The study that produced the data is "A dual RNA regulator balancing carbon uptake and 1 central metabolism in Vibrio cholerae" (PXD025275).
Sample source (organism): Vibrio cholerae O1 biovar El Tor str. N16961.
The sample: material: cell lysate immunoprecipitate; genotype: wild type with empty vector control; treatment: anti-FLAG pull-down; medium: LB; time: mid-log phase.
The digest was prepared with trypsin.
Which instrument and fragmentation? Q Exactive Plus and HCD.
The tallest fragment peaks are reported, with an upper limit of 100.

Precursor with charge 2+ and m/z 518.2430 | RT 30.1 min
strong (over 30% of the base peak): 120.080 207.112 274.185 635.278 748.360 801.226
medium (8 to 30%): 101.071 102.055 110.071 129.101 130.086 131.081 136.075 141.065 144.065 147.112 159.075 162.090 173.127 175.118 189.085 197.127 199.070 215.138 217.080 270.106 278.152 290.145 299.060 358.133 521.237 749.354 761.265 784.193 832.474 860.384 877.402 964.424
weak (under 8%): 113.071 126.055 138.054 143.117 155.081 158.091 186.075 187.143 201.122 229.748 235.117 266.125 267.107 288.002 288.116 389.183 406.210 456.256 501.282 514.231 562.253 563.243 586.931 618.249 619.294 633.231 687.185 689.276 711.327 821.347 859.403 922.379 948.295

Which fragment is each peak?
147.112 → y1+
278.152 → y2+
406.210 → y3+
521.237 → y4+
635.278 → y5+
748.360 → y6+
877.402 → y7+
964.424 → y8+
159.075 → b2+
288.116 → b3+
129.101 → y1-H2O+
130.086 → y1-NH3+
389.183 → y3-NH3+
618.249 → y5-NH3+
860.384 → y7-NH3+
141.065 → b2-H2O+
270.106 → b3-H2O+
131.081 → a2+
358.133 → internal NDQ
101.071 → immonium Q
102.055 → immonium E

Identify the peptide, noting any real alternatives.
ASEINDQMK - 0.99

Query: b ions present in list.
b2 and b3.

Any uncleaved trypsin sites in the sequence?
No missed sites.

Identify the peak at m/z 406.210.
The ion observed at m/z 406.210 is y3+. It represents the last 3 residues (QMK), charge 1+.